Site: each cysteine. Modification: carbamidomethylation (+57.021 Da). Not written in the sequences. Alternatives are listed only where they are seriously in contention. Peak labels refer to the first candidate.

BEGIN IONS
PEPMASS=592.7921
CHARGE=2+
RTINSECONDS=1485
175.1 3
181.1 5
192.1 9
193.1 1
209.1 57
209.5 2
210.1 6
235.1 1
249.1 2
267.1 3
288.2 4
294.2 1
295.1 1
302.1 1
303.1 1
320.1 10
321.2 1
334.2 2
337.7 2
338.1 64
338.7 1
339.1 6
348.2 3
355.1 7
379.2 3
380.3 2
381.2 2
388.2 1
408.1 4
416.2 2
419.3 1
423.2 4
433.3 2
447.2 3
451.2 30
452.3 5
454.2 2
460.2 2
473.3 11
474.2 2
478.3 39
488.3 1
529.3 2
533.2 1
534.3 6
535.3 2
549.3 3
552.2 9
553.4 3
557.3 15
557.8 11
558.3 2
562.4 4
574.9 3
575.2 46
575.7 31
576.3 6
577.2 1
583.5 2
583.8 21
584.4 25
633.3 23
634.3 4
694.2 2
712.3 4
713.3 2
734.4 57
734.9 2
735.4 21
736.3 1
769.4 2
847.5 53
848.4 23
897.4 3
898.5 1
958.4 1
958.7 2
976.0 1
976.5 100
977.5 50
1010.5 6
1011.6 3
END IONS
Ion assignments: 175.1 y1, 181.1 a2, 192.1 b2-NH3, 209.1 b2, 288.2 y2, 320.1 b3-H2O, 338.1 b3, 416.2 y3, 423.2 a4, 451.2 b4, 452.3 b4 13C, 473.3 y4, 474.2 y4 13C, 534.3 b5-H2O, 535.3 b5-H2O 13C, 552.2 b5, 553.4 b5 13C, 557.3 y9(2+), 583.8 precursor-H2O(2+), 633.3 y5, 634.3 y5 13C, 712.3 b6, 713.3 b6 13C, 734.4 y6, 847.5 y7, 848.4 y7 13C, 897.4 b8, 898.5 b8 13C, 976.5 y8, 977.5 y8 13C, 1010.5 b9, 1011.6 b9 13C
Likeliest peptide: AHEITCGQLR
Match confidence: 99%
Chemical formula: C48H81N17O16S
Theoretical neutral mass: 1183.5768 Da
Precursor mass error: -6.0 ppm
Matched intensity: 68%
Backbone bonds with an ion: 9 of 9
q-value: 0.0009
Taxon: Prymnesium parvum
Specificity: one end was not made by the enzyme
Order taken from the database: none

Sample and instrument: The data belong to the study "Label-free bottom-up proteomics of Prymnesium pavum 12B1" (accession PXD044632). This one is from Prymnesium parvum. Experimental condition: strain: 12B1; material: lyophilized cell pellet; extract: tryptic peptides (urea/SDS lysate). Protein cleavage by trypsin. The measurements used Orbitrap Fusion as the mass spectrometer and CID for fragmentation. Fragment tolerance: 0.5 m/z.